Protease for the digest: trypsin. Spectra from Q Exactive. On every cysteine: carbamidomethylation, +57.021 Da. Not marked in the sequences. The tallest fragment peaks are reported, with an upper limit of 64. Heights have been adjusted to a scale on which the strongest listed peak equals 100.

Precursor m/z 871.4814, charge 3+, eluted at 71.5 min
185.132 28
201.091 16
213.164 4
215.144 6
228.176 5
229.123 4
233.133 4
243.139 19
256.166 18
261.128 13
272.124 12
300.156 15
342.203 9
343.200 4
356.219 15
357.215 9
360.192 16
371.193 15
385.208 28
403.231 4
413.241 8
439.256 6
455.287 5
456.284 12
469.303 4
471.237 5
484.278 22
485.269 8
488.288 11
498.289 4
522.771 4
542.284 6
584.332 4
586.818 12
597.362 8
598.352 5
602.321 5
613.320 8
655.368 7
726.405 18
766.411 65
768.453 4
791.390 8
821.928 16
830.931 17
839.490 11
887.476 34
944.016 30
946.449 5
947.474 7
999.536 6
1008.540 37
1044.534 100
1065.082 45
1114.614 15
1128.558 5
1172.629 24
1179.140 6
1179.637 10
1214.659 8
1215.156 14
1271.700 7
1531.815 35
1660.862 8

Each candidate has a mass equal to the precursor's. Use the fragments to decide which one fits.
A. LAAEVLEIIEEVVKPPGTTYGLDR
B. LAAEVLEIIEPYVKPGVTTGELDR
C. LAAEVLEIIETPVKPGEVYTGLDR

Option B: LAAEVLEIIEPYVKPGVTTGELDR. Per candidate, the matched b and y ions number 19 for A, 25 for B and 19 for C.

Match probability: 99%
Assigned peaks: 201.091 [internal AE], 213.164 [internal VL], 215.144 [internal LE-28], 228.176 [internal VK], 229.123 [internal EV], 233.133 [internal PY-28], 243.139 [internal LE], 256.166 [b3], 261.128 [internal PY], 272.124 [internal AAE], 300.156 [internal AEV], 342.203 [internal EVL], 343.200 [internal EVL iso1], 356.219 [internal LEI], 357.215 [a4], 360.192 [internal PYV], 371.193 [internal AAEV], 385.208 [b4], 403.231 [y3], 413.241 [internal AEVL], 455.287 [internal VLEI], 456.284 [a5], 469.303 [internal LEII], 484.278 [b5], 485.269 [internal EIIE], 488.288 [internal PYVK], 522.771 [y10^2], 586.818 [y11^2], 597.362 [b6], 726.405 [b7], 766.411 [y14^2], 791.390 [y7], 821.928 [y15-18^2], 830.931 [y15^2], 839.490 [b8], 887.476 [y16^2], 944.016 [y17^2], 947.474 [y9], 999.536 [y18-18^2], 1008.540 [y18^2], 1044.534 [y10], 1065.082 [y19^2], 1114.614 [y20^2], 1172.629 [y11], 1179.140 [y21^2], 1179.637 [y21^2 iso1], 1214.659 [y22^2], 1215.156 [y22^2 iso1], 1271.700 [y12], 1531.815 [y14], 1660.862 [y15]